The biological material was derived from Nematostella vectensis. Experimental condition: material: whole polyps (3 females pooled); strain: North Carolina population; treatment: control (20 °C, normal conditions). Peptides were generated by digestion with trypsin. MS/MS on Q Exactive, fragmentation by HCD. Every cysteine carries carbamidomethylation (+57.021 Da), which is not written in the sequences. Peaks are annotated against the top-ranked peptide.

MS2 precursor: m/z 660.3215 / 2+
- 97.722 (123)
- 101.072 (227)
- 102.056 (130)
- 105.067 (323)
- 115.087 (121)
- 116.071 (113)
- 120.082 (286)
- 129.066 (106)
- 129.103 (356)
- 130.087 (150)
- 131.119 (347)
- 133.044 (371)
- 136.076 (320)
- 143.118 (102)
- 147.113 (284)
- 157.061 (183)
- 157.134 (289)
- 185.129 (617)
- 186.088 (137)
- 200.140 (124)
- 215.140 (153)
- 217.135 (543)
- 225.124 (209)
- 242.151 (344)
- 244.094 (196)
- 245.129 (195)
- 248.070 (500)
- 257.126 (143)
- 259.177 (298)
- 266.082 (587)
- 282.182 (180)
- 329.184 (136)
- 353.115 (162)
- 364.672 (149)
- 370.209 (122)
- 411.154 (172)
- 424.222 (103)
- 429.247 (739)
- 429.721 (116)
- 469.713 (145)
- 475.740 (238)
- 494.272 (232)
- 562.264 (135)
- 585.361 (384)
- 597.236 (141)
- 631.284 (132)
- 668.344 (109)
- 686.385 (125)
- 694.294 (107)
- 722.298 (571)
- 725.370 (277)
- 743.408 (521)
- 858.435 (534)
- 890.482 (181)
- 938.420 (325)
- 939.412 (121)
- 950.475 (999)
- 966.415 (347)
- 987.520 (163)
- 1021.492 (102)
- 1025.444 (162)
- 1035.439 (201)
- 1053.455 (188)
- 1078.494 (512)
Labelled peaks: 429.247 [y4] | 743.408 [y8] | 129.103 [y1-H2O] | 120.082 [immonium F] | 147.113 [y1] | 494.272 [y10++] | 890.482 [y9] | 411.154 [b4-H2O] | 987.520 [y10] | 130.087 [y1-NH3] | 102.056 [a1] | 686.385 [y7] | 200.140 [y2-H2O]
Putative peptide: ESDPFGGTVPNAK selected as M+1 - strong, 90%
Mods: none | Elemental formula: C57H87N15O21 | Intensity explained: 21% | Order taken from the database: E1-D3, G7-V9, P10-A12